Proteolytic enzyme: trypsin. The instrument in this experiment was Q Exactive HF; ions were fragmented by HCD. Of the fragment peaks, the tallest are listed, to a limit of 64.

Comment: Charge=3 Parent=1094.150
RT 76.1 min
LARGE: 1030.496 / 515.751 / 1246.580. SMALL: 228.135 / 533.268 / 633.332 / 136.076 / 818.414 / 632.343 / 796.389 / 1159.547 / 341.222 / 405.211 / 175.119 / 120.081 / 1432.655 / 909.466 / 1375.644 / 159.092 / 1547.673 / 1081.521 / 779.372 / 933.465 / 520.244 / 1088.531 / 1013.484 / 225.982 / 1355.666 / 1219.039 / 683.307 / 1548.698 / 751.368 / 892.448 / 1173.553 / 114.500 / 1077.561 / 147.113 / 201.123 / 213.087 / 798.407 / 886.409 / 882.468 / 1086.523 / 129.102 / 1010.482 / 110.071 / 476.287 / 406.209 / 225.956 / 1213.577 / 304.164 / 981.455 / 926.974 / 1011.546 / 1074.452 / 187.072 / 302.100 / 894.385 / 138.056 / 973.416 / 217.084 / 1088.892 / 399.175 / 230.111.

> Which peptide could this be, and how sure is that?
INLYEYIGDMYTQEDGESEPDWVQTER (0.99)

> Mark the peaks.
y8 at 1030.496, y8^2+ at 515.751, y10 at 1246.580, b2 at 228.135, y4 at 533.268, b5 at 633.332, imm. Y at 136.076, y6 at 818.414, y5 at 632.343, b6 at 796.389, y9 at 1159.547, b3 at 341.222, y3 at 405.211, y1 at 175.119, y12 at 1432.655, b7 at 909.466, b11 at 1375.644, imm. W at 159.092, y13 at 1547.673, b9 at 1081.521, b6-17 at 779.372, int NLYE at 520.244, y8-17 at 1013.484, b7-17 at 892.448, int PD at 213.087, y2 at 304.164, int GE at 187.072, int EDG at 302.100, y15-17^2+ at 894.385, int ES at 217.084

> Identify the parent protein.
EF-hand domain-containing protein (F2P81_014477, A0A6A4SG01), residues 344 to 370 (not unique: other genes encoding it, 2).

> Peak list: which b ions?
b2, b3, b5, b6, b7, b9 and b11.